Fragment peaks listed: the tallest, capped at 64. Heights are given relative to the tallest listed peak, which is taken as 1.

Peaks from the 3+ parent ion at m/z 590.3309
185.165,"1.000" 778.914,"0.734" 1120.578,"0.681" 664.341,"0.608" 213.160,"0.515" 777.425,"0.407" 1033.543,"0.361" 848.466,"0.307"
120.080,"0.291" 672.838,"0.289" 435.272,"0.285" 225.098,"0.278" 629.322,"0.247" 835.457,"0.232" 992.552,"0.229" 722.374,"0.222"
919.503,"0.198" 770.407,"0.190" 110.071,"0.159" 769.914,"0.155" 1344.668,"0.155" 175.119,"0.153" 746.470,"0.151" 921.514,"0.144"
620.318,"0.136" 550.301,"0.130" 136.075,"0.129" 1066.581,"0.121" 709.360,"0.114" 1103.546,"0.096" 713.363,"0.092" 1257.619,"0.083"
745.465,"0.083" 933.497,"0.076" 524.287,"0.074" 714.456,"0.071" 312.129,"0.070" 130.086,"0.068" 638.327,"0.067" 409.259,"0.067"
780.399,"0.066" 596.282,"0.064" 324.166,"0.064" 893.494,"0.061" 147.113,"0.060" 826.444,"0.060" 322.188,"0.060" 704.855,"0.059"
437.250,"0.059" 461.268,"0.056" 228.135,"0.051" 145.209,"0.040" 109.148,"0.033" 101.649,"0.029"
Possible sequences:
#1 VLLVSHSNAALNDLFR (99%)
Modifications: none
Chemical formula: C79H129N23O23
Calculated monoisotopic mass: 1767.9632 Da
Bond coverage: 15 of 15
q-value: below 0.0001
From protein: Aquarius, putative (TGME49_314410, S8G2P7)
Order taken from the database: none
Fragment assignments: 110.071 -> imm(H); 120.080 -> imm(F); 175.119 -> y1; 185.165 -> a2; 213.160 -> b2; 225.098 -> int(SH); 228.135 -> int(LN); 312.129 -> int(SHS); 322.188 -> y2; 324.166 -> y5-NH3 2+; 435.272 -> y3; 437.250 -> int(LVSH); 461.268 -> b9 2+; 550.301 -> y4; 620.318 -> y11-H2O 2+; 629.322 -> y11 2+; 664.341 -> y5; 672.838 -> y12 2+; 713.363 -> y13-H2O 2+; 722.374 -> y13 2+; 769.914 -> y14-H2O 2+; 770.407 -> y14-NH3 2+; 777.425 -> y6; 778.914 -> y14 2+; 826.444 -> y15-H2O 2+; 835.457 -> y15 2+; 848.466 -> y7; 919.503 -> y8; 921.514 -> b9; 992.552 -> b10; 1033.543 -> y9; 1103.546 -> y10-NH3; 1120.578 -> y10; 1344.668 -> y12

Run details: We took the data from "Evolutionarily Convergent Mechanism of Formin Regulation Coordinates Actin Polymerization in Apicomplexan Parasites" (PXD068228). The sample material stems from Toxoplasma gondii ME49. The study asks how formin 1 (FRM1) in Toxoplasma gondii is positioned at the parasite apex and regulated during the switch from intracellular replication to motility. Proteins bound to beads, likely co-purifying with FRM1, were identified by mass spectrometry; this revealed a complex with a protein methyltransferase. Conditions of this sample: strain: ME49; extract: in-gel tryptic digest. Proteolytic enzyme: trypsin. What were the spectra measured on? Orbitrap Eclipse.